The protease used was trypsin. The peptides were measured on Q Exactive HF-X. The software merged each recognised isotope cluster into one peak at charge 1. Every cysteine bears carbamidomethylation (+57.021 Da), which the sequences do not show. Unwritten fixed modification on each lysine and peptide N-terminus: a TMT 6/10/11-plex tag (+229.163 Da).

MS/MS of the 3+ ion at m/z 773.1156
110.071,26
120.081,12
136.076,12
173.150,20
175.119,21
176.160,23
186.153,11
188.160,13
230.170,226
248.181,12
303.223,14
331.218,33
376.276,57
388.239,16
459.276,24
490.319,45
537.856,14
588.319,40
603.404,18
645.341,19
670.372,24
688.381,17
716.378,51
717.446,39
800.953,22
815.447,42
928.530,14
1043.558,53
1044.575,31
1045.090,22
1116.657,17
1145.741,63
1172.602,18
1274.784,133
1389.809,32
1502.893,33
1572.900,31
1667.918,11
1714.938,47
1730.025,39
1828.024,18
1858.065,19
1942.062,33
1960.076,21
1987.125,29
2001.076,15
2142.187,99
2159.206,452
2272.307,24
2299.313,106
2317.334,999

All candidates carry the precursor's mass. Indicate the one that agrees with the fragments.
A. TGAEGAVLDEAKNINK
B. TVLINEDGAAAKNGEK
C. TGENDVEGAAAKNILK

Selected: A, TGAEGAVLDEAKNINK.

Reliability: firm, 99%
Assigned peaks: intact tag 230.170 | a1 303.223 | b1 331.218 | y1 376.276 | b2 388.239 | b3 459.276 | y2 490.319 | y5++ 537.856 | b4 588.319 | y3 603.404 | b5 645.341 | a6 688.381 | b6 716.378 | y4 717.446 | b12++ 800.953 | b7 815.447 | b8 928.530 | b9 1043.558 | y6 1145.741 | b10 1172.602 | y7 1274.784 | y8 1389.809 | y9 1502.893 | b13 1714.938 | y12 1730.025 | b14 1828.024 | b15 1942.062 | y15 1987.125 | parent 2317.334